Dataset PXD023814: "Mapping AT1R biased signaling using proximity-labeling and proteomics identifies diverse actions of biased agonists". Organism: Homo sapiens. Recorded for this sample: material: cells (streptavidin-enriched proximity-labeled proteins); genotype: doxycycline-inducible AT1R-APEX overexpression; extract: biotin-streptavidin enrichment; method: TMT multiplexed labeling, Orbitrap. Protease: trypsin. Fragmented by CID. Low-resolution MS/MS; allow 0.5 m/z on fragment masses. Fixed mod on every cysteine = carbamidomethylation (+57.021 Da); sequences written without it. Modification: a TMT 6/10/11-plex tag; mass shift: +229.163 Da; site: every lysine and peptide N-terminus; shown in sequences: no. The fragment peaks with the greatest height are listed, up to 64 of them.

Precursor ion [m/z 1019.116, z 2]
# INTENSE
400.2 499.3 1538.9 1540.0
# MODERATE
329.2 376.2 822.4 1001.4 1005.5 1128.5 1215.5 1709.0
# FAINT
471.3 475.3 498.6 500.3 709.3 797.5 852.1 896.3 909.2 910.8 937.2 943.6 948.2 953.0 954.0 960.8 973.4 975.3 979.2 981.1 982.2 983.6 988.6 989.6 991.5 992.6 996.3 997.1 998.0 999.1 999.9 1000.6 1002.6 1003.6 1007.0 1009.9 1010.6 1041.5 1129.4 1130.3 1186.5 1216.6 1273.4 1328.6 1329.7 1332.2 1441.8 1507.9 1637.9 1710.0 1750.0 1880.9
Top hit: VAVPLLSSGGQVAVLELR
Estimated confidence: 99%
Also possible: none
Elemental formula: C89[13C]4H162N23[15N]O26; Share of listed intensity explained: 62%; Backbone bonds with an ion: 10 of 17; Measured neutral mass: 2036.217 Da; Residues whose order the peaks leave open: G9-V14, L15-E16, L17-R18
Peak labels: 1538.9: y(15), 1540.0: y(15) 13C, 499.3: b(3), 400.2: b(2), 1215.5: y(12), 1709.0: y(17), 1128.5: y(11), 822.4: b(6), 329.2: b(1), 1009.9: prec-H2O²⁺, 909.2: b(7) or y(8)-H2O, 709.3: b(5), 1041.5: y(10), 1216.6: y(12) 13C, 471.3: a(3), 1637.9: y(16), 1710.0: y(17) 13C, 1328.6: y(13), 1750.0: b(16), 500.3: b(3) 13C, 1329.7: y(13) 13C, 1441.8: y(14), 1129.4: y(11) 13C, 1507.9: b(14)